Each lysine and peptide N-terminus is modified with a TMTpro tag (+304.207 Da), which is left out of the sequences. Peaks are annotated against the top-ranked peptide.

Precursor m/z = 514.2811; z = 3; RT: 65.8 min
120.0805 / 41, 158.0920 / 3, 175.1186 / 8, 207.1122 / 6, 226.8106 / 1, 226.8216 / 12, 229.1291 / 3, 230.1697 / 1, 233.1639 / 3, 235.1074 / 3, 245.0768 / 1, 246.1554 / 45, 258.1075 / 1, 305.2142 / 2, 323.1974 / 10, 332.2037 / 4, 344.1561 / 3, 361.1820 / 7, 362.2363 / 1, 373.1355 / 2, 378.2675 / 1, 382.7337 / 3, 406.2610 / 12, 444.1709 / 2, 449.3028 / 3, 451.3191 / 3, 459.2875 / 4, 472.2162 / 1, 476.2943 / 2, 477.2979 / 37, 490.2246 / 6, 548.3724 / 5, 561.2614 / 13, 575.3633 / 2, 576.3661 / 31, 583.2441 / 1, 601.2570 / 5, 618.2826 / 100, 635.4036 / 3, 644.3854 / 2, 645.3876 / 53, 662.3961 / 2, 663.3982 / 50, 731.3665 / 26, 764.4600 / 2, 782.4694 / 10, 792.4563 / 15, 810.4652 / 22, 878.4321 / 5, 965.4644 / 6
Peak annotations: 175.1186: y1; 246.1554: y2; 361.1820: y3; 490.2246: y4; 561.2614: y5; 618.2826: y6; 731.3665: y7; 878.4321: y8; 965.4644: y9; 406.2610: b1; 477.2979: b2; 576.3661: b3; 663.3982: b4; 810.4652: b5; 158.0920: y1-NH3; 229.1291: y2-NH3; 344.1561: y3-NH3; 472.2162: y4-H2O; 601.2570: y6-NH3; 459.2875: b2-H2O; 645.3876: b4-H2O; 792.4563: b5-H2O; 378.2675: a1; 449.3028: a2; 548.3724: a3; 635.4036: a4; 782.4694: a5; 207.1122: int(SF-CO); 235.1074: int(SF); 245.0768: int(ED); 258.1075: int(GAE); 373.1355: int(GAED); 120.0805: Imm-F; 305.2142: cleaved tag
Rank 1: TAVSFLGAEDAR (99%)
Mods: only the fixed ones
Elemental formula: C61[13C]7H110N16[15N]2O22
Precursor mass error: -0.2 ppm
Explained intensity: 91%
Backbone bonds with an ion: 11 of 11
Organism: Bdellovibrio bacteriovorus
Residues whose order the peaks leave open: none

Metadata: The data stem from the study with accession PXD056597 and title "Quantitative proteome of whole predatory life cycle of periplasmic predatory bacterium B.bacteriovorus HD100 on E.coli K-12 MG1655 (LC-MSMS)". The biological material was derived from Bdellovibrio bacteriovorus HD100. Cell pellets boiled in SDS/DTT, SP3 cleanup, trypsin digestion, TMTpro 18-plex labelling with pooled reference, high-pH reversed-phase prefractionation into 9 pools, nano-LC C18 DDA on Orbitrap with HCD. Experimental condition: strain: HD100 and K-12 MG1655; material: cell pellet; genotype: wild type; medium: Ca/HEPES buffer. Enzyme: trypsin. MS used: Orbitrap Fusion Lumos.